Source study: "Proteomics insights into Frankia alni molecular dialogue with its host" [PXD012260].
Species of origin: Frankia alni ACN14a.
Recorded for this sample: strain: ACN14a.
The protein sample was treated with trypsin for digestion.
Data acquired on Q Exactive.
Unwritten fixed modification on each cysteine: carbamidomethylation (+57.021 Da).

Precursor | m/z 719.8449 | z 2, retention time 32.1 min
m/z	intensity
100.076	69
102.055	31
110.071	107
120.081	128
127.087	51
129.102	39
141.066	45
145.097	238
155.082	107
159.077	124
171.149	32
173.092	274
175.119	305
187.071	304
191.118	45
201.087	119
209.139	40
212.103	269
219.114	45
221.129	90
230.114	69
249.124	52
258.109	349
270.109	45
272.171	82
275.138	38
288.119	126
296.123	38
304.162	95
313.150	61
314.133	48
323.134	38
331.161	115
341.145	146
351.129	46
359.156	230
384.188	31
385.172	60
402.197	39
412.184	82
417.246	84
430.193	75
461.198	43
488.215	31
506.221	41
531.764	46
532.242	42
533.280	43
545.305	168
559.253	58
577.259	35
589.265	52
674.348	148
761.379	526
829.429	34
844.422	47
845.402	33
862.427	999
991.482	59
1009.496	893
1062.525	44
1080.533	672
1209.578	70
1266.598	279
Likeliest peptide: ATGEAFTSEQLER - high
Chemical formula: C60H95N17O24 | Calculated mass: 1437.6736 Da | Precursor error: +1.2 ppm | Share of listed intensity explained: 88% | Cleavages seen: 11 of 12 | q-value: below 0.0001 | Source protein: DUF5130 domain-containing protein (FRAAL1854, Q0RPM6) | Residues whose order the peaks leave open: A1-T2
What each peak is: 102.055 immonium E; 120.081 immonium F; 141.066 internal TG-H2O; 145.097 a(2); 155.082 b(2)-H2O; 159.077 internal TG; 173.092 b(2); 175.119 y(1); 187.071 internal GE; 191.118 internal AF-CO; 201.087 internal EA; 212.103 b(3)-H2O; 219.114 internal AF; 221.129 internal FT-CO; 230.114 b(3); 249.124 internal FT; 258.109 internal EQ; 270.109 internal TGE-H2O; 288.119 internal TGE; 304.162 y(2); 331.161 a(4); 341.145 b(4)-H2O; 359.156 b(4); 402.197 a(5); 412.184 b(5)-H2O; 417.246 y(3); 430.193 b(5); 531.764 y(9)-H2O 2+; 545.305 y(4); 559.253 b(6)-H2O; 577.259 b(6); 674.348 y(5); 761.379 y(6); 844.422 y(7)-H2O; 845.402 y(7)-NH3; 862.427 y(7); 991.482 y(8)-H2O; 1009.496 y(8); 1062.525 y(9)-H2O; 1080.533 y(9); 1209.578 y(10); 1266.598 y(11)